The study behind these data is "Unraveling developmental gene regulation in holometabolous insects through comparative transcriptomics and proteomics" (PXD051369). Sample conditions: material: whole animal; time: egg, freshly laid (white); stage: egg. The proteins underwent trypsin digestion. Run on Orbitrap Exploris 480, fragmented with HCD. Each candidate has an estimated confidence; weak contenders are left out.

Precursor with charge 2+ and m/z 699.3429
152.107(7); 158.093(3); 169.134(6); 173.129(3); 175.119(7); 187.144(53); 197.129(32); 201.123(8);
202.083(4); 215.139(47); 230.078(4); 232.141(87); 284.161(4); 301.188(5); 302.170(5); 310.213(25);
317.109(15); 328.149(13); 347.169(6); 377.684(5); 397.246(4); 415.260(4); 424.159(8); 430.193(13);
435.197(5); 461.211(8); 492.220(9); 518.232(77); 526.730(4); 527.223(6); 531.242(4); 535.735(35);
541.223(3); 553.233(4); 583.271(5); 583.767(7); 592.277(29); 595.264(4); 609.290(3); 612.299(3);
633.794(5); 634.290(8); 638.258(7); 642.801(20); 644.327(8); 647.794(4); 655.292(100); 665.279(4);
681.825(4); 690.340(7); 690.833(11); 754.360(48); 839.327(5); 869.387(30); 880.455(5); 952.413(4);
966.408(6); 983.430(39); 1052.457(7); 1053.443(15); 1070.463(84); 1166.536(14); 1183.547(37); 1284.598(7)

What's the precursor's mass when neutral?
Result 1396.671 Da; calc: (m/z − 1.00728) × 2.

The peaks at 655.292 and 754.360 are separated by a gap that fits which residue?
Spacing 99.068 -> valine (V), residue mass 99.068.

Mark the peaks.
y1 +R 175.119 | y2 +G 232.141 | y3 +D 347.169 | y4 +N 461.211 | y5 +G 518.232 | y6 +H 655.292 | y6^2+ 328.149 | y7 +V 754.360 | y7^2+ 377.684 | y8 +D 869.387 | y8^2+ 435.197 | y9 +N 983.430 | y9^2+ 492.220 | y10 +S 1070.463 | y10^2+ 535.735 | y11 +L 1183.547 | y11^2+ 592.277 | y12 +T 1284.598 | y12^2+ 642.801 | b2 +LT 215.139 | b4 +LS 415.260 | b6 +ND 644.327 | b8 +VH 880.455 | b11 +GND 1166.536 | y1-NH3 158.093 | y9-NH3 966.408 | y10-H2O 1052.457 | y10-NH3 1053.443 | y10-H2O^2+ 526.730 | y10-NH3^2+ 527.223 | y11-H2O^2+ 583.271 | y12-H2O^2+ 633.794 | y12-NH3^2+ 634.290 | b2-H2O 197.129 | b3-H2O 310.213 | b4-H2O 397.246 | a2 187.144 | p-H2O^2+ 690.340 | p-NH3^2+ 690.833 | int(LS-CO) 173.129 | int(LS) 201.123 | int(SN) 202.083 | int(ND) 230.078 | int(TLS-H2O) 284.161 | int(TLS) 302.170 | int(SND) 317.109 | int(HGND) 424.159 | int(LSND) 430.193

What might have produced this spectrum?
LTLSNDVHGNDGR
Confidence in the match: 0.99